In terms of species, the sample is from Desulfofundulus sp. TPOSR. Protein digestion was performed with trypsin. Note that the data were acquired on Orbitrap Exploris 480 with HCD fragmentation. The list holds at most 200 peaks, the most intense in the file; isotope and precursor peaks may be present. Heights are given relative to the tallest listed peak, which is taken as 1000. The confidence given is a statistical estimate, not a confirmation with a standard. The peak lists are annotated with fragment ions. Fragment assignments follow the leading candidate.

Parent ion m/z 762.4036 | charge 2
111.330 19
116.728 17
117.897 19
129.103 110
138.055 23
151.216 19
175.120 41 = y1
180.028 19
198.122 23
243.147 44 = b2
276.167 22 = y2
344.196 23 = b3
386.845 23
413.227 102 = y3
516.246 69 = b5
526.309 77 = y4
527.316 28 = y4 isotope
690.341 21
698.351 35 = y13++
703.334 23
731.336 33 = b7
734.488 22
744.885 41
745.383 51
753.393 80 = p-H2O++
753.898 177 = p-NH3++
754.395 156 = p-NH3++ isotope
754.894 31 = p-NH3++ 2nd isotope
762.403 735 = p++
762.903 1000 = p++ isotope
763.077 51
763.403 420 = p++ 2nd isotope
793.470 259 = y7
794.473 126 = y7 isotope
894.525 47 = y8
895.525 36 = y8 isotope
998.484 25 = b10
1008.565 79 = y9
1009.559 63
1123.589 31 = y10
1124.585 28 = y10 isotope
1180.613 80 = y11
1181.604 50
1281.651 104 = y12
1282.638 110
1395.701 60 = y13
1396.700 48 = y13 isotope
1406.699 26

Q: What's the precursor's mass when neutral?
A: (m/z − 1.00728) × 2 = 1522.793 Da.

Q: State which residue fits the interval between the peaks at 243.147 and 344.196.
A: The two peaks differ by 101.049; this matches threonine (T), residue mass 101.048.

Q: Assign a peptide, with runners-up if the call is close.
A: KNTGDNTPAVIHTR [secure, 99%]